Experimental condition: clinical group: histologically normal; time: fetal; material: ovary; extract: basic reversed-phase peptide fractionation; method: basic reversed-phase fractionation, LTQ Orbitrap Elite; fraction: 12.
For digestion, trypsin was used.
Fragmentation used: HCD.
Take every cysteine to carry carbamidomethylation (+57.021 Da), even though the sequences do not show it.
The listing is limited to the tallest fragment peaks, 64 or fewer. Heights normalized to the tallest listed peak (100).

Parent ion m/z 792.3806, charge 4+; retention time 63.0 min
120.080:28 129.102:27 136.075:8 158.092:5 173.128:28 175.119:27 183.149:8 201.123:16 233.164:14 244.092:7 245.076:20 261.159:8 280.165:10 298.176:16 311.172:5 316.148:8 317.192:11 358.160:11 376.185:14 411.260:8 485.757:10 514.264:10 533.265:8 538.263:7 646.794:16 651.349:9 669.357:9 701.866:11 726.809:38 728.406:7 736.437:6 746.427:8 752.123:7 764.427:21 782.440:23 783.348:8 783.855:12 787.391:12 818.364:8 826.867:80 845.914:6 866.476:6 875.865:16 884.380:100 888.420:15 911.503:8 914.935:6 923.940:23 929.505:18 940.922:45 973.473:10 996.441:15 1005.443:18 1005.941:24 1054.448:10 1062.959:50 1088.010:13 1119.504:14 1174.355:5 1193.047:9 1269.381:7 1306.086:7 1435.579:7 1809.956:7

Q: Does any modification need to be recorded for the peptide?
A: No, there is none to report.

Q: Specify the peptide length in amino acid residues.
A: The peptide is 28 residues long.

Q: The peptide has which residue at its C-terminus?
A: Arginine, R.

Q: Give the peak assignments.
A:
884.380	y16²⁺
826.867	y15²⁺
1062.959	y19²⁺
940.922	y17²⁺
726.809	y13²⁺
120.080	imm(F)
173.128	SI-CO internal
175.119	y1
1005.941	y18²⁺ isotope
782.440	b7
764.427	b7-H2O
245.076	DE internal
1005.443	y18²⁺
929.505	b8
875.865	y16-NH3²⁺
646.794	y12²⁺
298.176	PSI internal
201.123	SI internal
996.441	y18-H2O²⁺
233.164	IF-CO internal
376.185	FID internal
1119.504	y20²⁺
783.855	y14²⁺ isotope
317.192	y3
358.160	IDE internal
280.165	PSI-H2O internal
1054.448	y19-NH3²⁺
669.357	b6
651.349	b6-H2O
911.503	b8-H2O
261.159	IF internal
411.260	PSII internal
783.348	y14²⁺
533.265	y5
316.148	IDS internal
1435.579	y13-NH3
538.263	b5-H2O
244.092	b2
158.092	y1-NH3

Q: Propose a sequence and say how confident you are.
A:
1. ENKPSIIFIDEIDSLCGSRSENESEAAR: 0.99

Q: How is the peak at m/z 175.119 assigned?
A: m/z 175.119 is assigned as y1, that is, the last residue (R), charge 1+.

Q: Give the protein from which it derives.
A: Vacuolar protein sorting-associated protein 4B (VPS4B, O75351), residues 225 to 252.

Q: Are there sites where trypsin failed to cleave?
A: Cleavage did not occur after R19; the total is 1.